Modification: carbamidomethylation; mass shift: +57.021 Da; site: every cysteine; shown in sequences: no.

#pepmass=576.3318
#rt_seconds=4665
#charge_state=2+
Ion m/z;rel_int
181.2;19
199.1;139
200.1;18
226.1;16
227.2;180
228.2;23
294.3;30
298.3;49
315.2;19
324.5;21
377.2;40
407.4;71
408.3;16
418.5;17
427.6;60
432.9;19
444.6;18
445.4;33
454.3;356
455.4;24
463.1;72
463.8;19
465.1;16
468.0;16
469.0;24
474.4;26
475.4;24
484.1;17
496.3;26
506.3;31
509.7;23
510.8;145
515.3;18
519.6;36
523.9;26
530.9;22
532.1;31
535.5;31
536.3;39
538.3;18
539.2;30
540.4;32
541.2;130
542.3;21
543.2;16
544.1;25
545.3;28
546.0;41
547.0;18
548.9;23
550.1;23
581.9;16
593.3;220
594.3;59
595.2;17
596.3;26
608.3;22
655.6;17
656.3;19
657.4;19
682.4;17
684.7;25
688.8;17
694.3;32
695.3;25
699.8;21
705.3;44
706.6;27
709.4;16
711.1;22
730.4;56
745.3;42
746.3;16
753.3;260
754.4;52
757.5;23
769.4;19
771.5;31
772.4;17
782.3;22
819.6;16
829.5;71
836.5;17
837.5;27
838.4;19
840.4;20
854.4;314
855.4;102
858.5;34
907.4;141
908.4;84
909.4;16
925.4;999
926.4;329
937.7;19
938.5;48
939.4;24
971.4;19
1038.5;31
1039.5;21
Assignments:
| m/z | ion |
|---|---|
| 294.3 | y2+ +LR[+6.0201] |
| 407.4 | y3+ +L |
| 536.3 | y4+ +E |
| 593.3 | y5+ +G |
| 753.3 | y6+ +C |
| 377.2 | y6++ |
| 854.4 | y7+ +T |
| 925.4 | y8+ +A |
| 1038.5 | y9+ +I |
| 227.2 | b2+ +II |
| 745.3 | b7+ |
| 858.5 | b8+ +L |
| 837.5 | y7-NH3+ |
| 907.4 | y8-H2O+ |
| 454.3 | y8-H2O++ |
| 510.8 | y9-H2O++ |
| 541.2 | b5-H2O+ |
| 199.1 | a2+ |
| 408.3 | y3+ 13C |
| 542.3 | b5-H2O+ 13C |
| 594.3 | y5+ 13C |
| 746.3 | b7+ 13C |
| 754.4 | y6+ 13C |
| 855.4 | y7+ 13C |
| 926.4 | y8+ 13C |
| 1039.5 | y9+ 13C |
ID: IIATCGELLR[+6.0201]
Estimated confidence: 0.99
Mods: a heavy SILAC label on R10
Share of listed intensity explained: 66%
Source protein: Conserved oligomeric Golgi complex subunit 7 (COG7, P83436)
Location: 471-480
Species: Homo sapiens
Order not shown by the fragments: L9-R10

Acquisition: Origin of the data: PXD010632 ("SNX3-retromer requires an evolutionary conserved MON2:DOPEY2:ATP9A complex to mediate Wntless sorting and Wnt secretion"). The sample comes from Homo sapiens. The study identifies interaction partners of the retromer-associated sorting nexin SNX3 in human cells to understand how SNX3-retromer sorts the Wnt chaperone Wntless. GFP, GFP-SNX3 and GFP-SNX12 expressing RPE-1 cells were SILAC-labelled, immunoisolated with GFP traps, pooled and analysed together in one multiplexed LC-MS/MS dataset. The sample: strain: RPE-1; material: cell lysate; extract: GFP nanotrap immunoprecipitation; silac channels: GFP (light), GFP-SNX3 (medium), GFP-SNX12 (heavy). The proteins were cleaved with trypsin. Instrument used: LTQ Orbitrap Velos. Fragmentation used: CID. MS2 resolution: low (0.5 m/z tolerance).